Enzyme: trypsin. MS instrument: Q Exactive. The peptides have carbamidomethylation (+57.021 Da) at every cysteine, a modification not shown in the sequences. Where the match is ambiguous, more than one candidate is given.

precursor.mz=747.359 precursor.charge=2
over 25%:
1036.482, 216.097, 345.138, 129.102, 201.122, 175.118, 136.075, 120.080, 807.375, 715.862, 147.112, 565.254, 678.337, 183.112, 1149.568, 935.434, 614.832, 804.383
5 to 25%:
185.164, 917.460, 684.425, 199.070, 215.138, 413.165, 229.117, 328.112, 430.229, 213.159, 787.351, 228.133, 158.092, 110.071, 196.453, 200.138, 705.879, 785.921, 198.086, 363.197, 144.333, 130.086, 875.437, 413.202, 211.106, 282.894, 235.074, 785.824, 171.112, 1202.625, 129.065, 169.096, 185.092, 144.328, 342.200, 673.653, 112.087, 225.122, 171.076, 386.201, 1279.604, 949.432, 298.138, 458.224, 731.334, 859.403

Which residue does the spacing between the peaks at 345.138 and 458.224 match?
Here the gap is 113.086, a match for leucine or isoleucine (L/I) with its residue mass of 113.084.

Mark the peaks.
imm(R-NH3): 112.087
y1-NH3: 158.092
y1: 175.118
b2-H2O: 198.086
b2-NH3: 199.070
b2: 216.097
b3-NH3: 328.112
b3: 345.138
y3: 363.197
a4: 430.229
b4: 458.224
y5: 565.254
y6: 678.337
y7: 807.375
y8: 935.434
y9: 1036.482
y10: 1149.568

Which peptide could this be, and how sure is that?
  TNEITQEISDSTR | 0.99